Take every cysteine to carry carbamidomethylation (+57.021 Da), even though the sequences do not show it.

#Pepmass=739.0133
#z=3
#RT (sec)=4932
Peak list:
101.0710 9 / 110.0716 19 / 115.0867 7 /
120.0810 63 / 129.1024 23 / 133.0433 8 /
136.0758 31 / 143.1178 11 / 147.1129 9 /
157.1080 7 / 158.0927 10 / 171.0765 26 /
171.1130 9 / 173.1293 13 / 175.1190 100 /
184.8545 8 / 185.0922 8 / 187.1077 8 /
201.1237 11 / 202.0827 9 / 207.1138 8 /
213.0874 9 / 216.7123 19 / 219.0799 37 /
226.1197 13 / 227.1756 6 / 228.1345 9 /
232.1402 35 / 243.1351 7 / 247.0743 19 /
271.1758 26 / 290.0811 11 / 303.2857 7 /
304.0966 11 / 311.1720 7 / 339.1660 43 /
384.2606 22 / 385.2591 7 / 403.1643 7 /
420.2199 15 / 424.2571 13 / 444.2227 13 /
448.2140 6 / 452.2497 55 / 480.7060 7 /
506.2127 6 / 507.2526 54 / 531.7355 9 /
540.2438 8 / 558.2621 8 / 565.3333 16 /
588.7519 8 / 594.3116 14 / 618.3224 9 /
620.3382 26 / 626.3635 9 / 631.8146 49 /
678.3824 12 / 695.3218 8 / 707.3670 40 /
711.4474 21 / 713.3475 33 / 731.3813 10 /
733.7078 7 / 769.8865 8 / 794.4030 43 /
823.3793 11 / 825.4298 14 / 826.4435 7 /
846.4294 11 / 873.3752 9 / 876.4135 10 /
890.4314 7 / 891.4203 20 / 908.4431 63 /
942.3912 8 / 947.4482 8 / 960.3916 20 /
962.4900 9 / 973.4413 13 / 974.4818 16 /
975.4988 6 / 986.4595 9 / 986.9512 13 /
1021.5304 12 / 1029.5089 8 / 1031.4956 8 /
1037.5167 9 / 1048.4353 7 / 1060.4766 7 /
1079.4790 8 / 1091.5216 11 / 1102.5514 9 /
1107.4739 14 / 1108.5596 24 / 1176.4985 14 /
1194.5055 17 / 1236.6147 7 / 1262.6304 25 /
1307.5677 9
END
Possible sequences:
* VSGDRDENSFSLNSSISSSAR 99%
Modified residues: none
Precursor mass error: +1.4 ppm
Protein's organism: Homo sapiens
Precursor neutral mass: 2214.018 Da
Order taken from the database: V1-S2, D4-N8, S18-A20
Matched peaks: 175.12: y1; 120.08: imm(F); 908.44: y9; 507.25: y5; 794.40: y8; 707.37: y7; 620.34: y6; 1108.56: y11; 960.39: b9; 891.42: y9-17; 1194.51: b11; 420.22: y4; 1176.50: b11-18; 1107.47: b10; 226.12: b3-18; 1021.53: y10; 1091.52: y11-17; 158.09: y1-17; 873.38: b8; 986.46: y18^2; 588.75: b11-18^2; 942.39: b9-18; 1079.48: a10; 187.11: b2; 890.43: y9-18; 480.71: b9^2; 157.11: y1-18

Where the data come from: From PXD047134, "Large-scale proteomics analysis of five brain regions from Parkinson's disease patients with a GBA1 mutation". In terms of species, the sample is from Homo sapiens. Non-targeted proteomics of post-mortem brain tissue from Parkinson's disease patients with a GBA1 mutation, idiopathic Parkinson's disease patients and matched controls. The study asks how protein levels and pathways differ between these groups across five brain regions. Recorded for this sample: material: brain tissue; clinical group: idiopathic Parkinson's disease. The digesting enzyme was trypsin. Spectra were acquired by HCD fragmentation; the instrument was Q Exactive HF.